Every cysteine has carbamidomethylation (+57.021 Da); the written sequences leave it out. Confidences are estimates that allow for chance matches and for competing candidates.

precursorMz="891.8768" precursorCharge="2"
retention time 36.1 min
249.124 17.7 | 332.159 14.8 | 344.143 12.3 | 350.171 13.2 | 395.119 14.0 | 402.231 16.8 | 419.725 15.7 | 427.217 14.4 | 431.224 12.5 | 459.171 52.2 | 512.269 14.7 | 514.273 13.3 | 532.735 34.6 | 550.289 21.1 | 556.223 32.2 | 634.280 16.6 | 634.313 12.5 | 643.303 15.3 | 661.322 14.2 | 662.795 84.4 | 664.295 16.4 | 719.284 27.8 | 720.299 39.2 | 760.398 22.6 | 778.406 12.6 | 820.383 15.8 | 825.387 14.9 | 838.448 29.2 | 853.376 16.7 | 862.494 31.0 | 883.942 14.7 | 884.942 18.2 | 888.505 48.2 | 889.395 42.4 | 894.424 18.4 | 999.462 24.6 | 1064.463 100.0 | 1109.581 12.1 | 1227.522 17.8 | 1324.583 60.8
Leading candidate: DDLDPYPM(ox)SVQESDR (confidence 90%)
PTMs: oxidation on M8; Mass error: -1.3 ppm; Matched intensity: 48%; Bonds covered: 6 of 14; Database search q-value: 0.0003; Neutral mass: 1781.739 Da
Identified fragments:
- 344.143: b3
- 459.171: b4
- 532.735: y9^2+
- 556.223: b5
- 634.280: y5
- 662.795: y11^2+
- 719.284: b6
- 720.299: y12^2+
- 820.383: y7
- 1064.463: y9
- 1227.522: y10
- 1324.583: y11

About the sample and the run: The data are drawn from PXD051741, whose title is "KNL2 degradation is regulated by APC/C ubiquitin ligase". Taxonomy: Arabidopsis thaliana. The sample: extract: IgG bead affinity purification, in-gel tryptic digest. Digested with trypsin. The mass spectrometer used for acquisition was maXis.